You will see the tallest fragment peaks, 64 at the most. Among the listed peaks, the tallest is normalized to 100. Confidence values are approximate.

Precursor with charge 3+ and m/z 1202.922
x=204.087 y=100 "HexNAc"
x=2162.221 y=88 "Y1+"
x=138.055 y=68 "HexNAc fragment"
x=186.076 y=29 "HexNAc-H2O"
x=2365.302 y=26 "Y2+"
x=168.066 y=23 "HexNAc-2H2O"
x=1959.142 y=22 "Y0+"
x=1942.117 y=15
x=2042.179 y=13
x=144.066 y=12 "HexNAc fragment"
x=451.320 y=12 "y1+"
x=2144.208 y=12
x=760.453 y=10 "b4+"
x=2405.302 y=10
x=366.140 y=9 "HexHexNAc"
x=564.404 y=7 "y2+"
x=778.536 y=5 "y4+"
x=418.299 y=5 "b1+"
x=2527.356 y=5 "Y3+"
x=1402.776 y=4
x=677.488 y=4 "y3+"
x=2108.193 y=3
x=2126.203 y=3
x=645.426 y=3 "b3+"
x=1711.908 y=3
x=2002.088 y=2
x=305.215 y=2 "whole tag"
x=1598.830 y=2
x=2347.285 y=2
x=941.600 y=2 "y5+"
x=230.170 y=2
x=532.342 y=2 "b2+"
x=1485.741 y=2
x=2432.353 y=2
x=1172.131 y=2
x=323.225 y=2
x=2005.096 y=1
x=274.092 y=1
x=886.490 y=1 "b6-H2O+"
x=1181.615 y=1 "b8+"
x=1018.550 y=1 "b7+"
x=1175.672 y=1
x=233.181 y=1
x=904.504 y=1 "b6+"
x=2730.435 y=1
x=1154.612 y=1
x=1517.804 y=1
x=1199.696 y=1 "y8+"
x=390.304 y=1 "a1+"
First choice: (tmtpro)-LNLDGSNYTLLK(tmtpro) with an N-glycan of about 1648 Da, composition not settled
Chance of being right: 0.90
Observed mass: 3605.744 Da

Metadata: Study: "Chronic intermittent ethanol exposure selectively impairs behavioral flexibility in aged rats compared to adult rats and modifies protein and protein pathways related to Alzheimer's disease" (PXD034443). Species of origin: Rattus norvegicus. Peptides were generated by digestion with trypsin. Analysis was carried out on Q Exactive HF.